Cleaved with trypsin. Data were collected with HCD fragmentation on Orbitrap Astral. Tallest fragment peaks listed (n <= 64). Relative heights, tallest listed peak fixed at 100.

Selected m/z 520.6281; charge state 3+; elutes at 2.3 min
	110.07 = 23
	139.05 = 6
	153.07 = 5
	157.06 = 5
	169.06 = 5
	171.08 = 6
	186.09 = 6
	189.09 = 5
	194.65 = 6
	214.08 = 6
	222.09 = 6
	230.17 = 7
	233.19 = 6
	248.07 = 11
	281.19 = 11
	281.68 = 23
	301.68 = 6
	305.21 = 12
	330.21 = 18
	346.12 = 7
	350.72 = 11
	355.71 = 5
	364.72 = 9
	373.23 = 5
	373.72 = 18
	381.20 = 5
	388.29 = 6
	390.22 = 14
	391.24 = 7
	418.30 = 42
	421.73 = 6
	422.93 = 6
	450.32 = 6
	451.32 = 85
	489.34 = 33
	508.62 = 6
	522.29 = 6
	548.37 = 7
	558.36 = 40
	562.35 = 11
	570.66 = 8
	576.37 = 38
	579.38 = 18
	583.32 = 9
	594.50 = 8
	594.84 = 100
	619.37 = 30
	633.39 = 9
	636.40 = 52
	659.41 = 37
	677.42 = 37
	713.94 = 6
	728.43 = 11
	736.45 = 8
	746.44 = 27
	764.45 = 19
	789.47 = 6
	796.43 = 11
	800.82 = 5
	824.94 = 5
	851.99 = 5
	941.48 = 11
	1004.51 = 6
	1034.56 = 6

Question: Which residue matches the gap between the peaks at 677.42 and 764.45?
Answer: The difference is 87.03, which corresponds to serine (S), residue mass 87.03.

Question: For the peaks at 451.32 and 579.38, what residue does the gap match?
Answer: The peaks are 128.06 apart, matching glutamine (Q) with residue mass 128.06.

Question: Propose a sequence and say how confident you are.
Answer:
1. [TMTpro]-LASTSC[Carbamidomethyl]GQK[TMTpro] | high, 99%

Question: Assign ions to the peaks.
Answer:
451.32: y1
579.38: y2
636.40: y3
796.43: y4
418.30: b1
489.34: b2
576.37: b3
677.42: b4
764.45: b5
562.35: y2-NH3
281.68: y2-NH3++
619.37: y3-NH3
558.36: b3-H2O
659.41: b4-H2O
746.44: b5-H2O
548.37: a3
736.45: a5
171.08: ST-H2O internal
186.09: GQ internal
189.09: ST internal
248.07: SC[Carbamidomethyl] internal
346.12: C[Carbamidomethyl]GQ internal
305.21: cleaved tag

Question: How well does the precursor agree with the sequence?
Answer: The calculated m/z equals 520.6284; accordingly, the error equals -0.6 ppm.